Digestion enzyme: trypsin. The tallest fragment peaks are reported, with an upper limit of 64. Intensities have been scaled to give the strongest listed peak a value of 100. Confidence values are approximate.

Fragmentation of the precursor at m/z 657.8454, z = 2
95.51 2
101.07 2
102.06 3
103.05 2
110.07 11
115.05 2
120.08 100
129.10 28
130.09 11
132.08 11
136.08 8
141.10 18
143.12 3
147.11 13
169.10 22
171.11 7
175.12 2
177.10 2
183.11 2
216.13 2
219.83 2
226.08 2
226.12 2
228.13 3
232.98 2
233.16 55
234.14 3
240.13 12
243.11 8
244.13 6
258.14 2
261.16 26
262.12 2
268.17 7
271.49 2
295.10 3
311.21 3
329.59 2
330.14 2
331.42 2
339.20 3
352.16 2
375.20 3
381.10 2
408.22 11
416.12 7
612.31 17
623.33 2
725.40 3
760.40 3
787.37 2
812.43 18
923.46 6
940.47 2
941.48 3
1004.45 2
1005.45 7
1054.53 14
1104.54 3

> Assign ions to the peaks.
120.08,immonium F
233.16,a2
129.10,y1-H2O
261.16,b2
812.43,y7
612.31,y5
1054.53,b9
147.11,y1
408.22,y3
130.09,y1-NH3
243.11,int(NQ)
171.11,int(LG)
923.46,y8-NH3
244.13,y2-NH3
760.40,b7
725.40,y6
143.12,int(LG-CO)
375.20,b3
228.13,int(LN)
262.12,int(FN)
101.07,immonium Q
258.14,int(SLG)
330.14,int(NQS)
352.16,int(GFF)
940.47,y8

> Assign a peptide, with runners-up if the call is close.
FLNQSLGFFNK [99%]
Another precursor seems to contribute: APAVLGNNEVDEHFELSK (3+, m/z 656.99): b2 169.10, y2 234.14, b3 240.13, b4 339.20, y5 623.33, y8 1004.45